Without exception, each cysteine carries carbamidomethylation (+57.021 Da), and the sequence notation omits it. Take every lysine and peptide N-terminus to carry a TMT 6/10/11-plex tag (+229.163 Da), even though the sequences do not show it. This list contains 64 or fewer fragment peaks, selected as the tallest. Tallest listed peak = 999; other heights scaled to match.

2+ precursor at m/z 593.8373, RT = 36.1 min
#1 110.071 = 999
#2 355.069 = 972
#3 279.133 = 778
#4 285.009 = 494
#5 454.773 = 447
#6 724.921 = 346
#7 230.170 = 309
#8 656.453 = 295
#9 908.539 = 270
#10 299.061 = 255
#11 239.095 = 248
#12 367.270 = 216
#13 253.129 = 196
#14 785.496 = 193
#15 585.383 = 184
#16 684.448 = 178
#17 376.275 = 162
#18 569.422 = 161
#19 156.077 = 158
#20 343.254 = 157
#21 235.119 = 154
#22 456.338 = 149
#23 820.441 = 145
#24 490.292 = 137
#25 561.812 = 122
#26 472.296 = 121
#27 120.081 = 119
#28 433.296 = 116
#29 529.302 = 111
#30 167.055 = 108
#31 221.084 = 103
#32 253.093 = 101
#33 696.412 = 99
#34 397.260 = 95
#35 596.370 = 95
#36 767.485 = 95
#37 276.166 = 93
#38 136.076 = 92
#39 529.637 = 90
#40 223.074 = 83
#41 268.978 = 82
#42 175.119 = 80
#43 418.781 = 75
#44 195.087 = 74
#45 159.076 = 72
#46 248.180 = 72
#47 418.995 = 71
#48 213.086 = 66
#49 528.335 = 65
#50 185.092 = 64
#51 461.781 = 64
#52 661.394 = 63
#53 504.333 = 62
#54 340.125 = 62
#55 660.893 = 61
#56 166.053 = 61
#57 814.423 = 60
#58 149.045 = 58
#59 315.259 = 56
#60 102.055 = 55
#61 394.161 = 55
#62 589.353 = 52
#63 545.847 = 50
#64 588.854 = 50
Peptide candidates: {"IILSHDPY": "98%"}
PTMs: only the fixed ones; Molecular formula: C53[13C]4H88N11[15N]O15; Calculated monoisotopic mass: 1185.6597 Da; Precursor error: +0.3 ppm; Backbone bonds with an ion: 6 of 7; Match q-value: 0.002; Taxon: Oceanidesulfovibrio marinus; Measured neutral mass: 1185.660 Da; Residues whose order the peaks leave open: P7-Y8
Labelled peaks: 279.133 y(2)+ | 394.161 y(3)+ | 343.254 b(1)+ | 456.338 b(2)+ | 569.422 b(3)+ | 656.453 b(4)+ | 397.260 b(5)++ | 908.539 b(6)+ | 454.773 b(6)++ | 315.259 a(1)+ | 340.125 SHD internal | 110.071 immonium H | 136.076 immonium Y | 230.170 intact tag

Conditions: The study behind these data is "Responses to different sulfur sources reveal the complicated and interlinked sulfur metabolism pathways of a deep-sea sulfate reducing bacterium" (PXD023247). The biological material was derived from Oceanidesulfovibrio marinus. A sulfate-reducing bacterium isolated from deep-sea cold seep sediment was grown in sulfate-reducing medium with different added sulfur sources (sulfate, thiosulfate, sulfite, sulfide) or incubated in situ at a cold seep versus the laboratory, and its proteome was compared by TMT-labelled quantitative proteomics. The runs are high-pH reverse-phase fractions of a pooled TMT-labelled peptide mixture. Digestion of the proteins employed trypsin. Acquisition details: instrument Q Exactive Plus, fragmentation HCD.